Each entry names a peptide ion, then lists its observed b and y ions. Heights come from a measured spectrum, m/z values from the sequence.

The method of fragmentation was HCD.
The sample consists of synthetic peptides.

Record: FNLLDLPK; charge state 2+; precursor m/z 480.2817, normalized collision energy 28
147.113/8 y1; 244.166/52 y2; 262.119/85 b2;
349.726/3 y6(2+); 357.250/16 y3; 375.203/15 b3;
406.747/2 y7(2+); 472.277/58 y4; 585.361/58 y5;
603.314/2 b5; 698.445/100 y6; 812.488/46 y7

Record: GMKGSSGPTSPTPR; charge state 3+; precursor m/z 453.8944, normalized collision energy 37
175.119/19 y1; 189.069/2 b2; 235.640/25 y4(2+);
272.172/32 y2; 279.156/2 y5(2+); 373.219/15 y3;
374.186/2 b4; 402.189/8 b9(2+); 461.218/8 b5;
470.272/100 y4; 548.250/5 b6; 557.304/49 y5;
605.271/32 b7; 658.352/33 y6; 755.405/2 y7;
803.372/2 b9

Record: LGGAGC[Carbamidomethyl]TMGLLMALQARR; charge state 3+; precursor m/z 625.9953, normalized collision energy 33
171.113/24 b2; 175.119/26 y1; 228.134/30 b3;
479.784/4 y8(2+); 530.316/2 y4; 564.837/23 y10(2+);
630.357/35 y11(2+); 680.881/46 y12(2+); 760.897/34 y13(2+);
789.407/100 y14(2+); 824.926/15 y15(2+); 845.477/4 y7;
853.437/38 y16(2+); 881.947/97 y17(2+)

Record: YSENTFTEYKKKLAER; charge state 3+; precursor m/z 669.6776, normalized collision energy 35
175.119/77 y1; 188.103/14 y3(2+); 251.103/52 b2;
304.162/14 y2; 308.692/3 y5(2+); 372.740/7 y6(2+);
375.199/46 y3; 380.145/4 b3; 436.787/13 y7(2+);
488.283/71 y4; 494.188/3 b4; 518.319/38 y8(2+);
582.840/19 y9(2+); 595.236/2 b5; 616.378/94 y5;
633.364/79 y10(2+); 706.898/70 y11(2+); 744.473/100 y6;
757.422/60 y12(2+); 814.444/66 y13(2+); 852.436/3 b14(2+);
872.568/53 y7; 878.965/50 y14(2+); 922.481/84 y15(2+);
1035.631/54 y8; 1164.674/39 y9; 1265.721/53 y10;
1412.790/19 y11; 1513.837/7 y12

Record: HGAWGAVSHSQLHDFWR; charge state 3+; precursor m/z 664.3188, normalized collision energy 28
175.119/19 y1; 195.088/70 b2; 266.125/38 b3;
361.198/5 y2; 380.680/8 y5(2+); 437.222/3 y6(2+);
452.204/29 b4; 452.215/29 b9(2+); 495.731/14 b10(2+);
508.267/48 y3; 544.767/20 y8(2+); 559.760/26 b11(2+);
580.263/18 b6; 613.297/28 y9(2+); 616.302/20 b12(2+);
623.294/25 y4; 656.813/25 y10(2+); 679.331/17 b7;
684.831/8 b13(2+); 706.347/9 y11(2+); 741.865/10 y12(2+);
742.345/37 b14(2+); 760.353/48 y5; 766.363/23 b8;
770.376/47 y13(2+); 815.879/4 b15(2+); 863.416/58 y14(2+);
873.437/36 y6; 898.934/52 y15(2+); 903.422/8 b9;
927.445/100 y16(2+); 1001.495/26 y7; 1088.527/42 y8;
1225.586/9 y9; 1312.618/11 y10

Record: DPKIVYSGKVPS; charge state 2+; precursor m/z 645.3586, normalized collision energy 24
106.050/1 y1; 203.103/62 y2; 213.087/1 b2;
302.171/5 y3; 341.182/5 b3; 430.266/2 y4;
454.266/7 b4; 494.777/2 b9(2+); 539.319/8 y10(2+);
544.311/14 b10(2+); 553.334/5 b5; 587.845/100 y11(2+);
592.837/3 b11(2+); 716.398/2 b6; 737.383/5 y7;
803.430/2 b7; 836.451/6 y8; 860.451/1 b8;
949.535/3 y9; 988.546/4 b9; 1087.615/21 b10

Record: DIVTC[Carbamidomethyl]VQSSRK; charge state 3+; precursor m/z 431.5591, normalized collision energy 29
147.113/86 y1; 229.118/31 b2; 432.721/24 y7(2+);
477.278/14 y4; 483.245/54 y8(2+); 532.779/100 y9(2+);
589.322/5 y10(2+); 605.337/26 y5; 704.405/16 y6;
864.436/10 y7

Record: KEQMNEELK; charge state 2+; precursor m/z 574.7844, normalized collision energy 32
147.113/100 y1; 258.145/18 b2; 260.197/64 y2;
763.365/35 y6; 889.372/41 b7; 891.424/52 y7;
1002.456/39 b8; 1020.467/75 y8

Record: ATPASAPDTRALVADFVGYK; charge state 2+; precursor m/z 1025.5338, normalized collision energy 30
147.113/18 y1; 310.176/18 y2; 367.198/38 y3;
466.266/6 y4; 613.334/23 y5; 670.372/9 y12(2+);
776.412/18 y14(2+); 799.398/7 y7; 811.930/6 y15(2+);
939.491/100 y18(2+); 990.015/7 y19(2+); 1339.737/18 y12;
1437.733/21 b15; 1551.817/9 y14; 1683.870/6 b17;
1709.886/7 y16

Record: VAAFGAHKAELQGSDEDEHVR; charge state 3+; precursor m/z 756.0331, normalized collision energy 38
171.113/100 b2; 175.119/48 y1; 242.150/42 b3;
274.187/19 y2; 411.246/38 y3; 540.289/72 y4;
612.330/16 b12(2+); 654.336/8 b7; 655.316/28 y5;
784.358/32 y6; 875.411/8 y15(2+); 899.385/29 y7;
939.440/9 y17(2+); 982.510/13 b10; 986.417/23 y8;
1043.439/82 y9; 1171.497/12 y10; 1284.582/14 y11;
1413.624/10 y12; 1484.661/31 y13; 1612.756/7 y14

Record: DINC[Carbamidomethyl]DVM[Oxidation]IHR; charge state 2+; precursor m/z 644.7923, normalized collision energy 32
175.119/91 y1; 229.118/69 b2; 312.178/100 y2;
336.187/3 y5(2+); 343.161/31 b3; 425.262/54 y3;
473.715/31 y7(2+); 503.192/10 b4; 530.737/77 y8(2+);
572.297/61 y4; 587.279/7 y9(2+); 618.219/8 b5;
671.366/60 y5; 717.287/7 b6; 786.393/88 y6;
946.423/78 y7; 1060.466/92 y8; 1114.466/3 b9

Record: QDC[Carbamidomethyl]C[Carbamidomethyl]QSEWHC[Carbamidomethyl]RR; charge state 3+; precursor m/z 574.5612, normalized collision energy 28
175.119/11 y1; 244.093/17 b2; 407.698/21 y5(2+);
472.219/24 y6(2+); 515.735/81 y7(2+); 579.765/86 y8(2+);
659.780/100 y9(2+); 739.795/68 y10(2+); 797.309/32 y11(2+)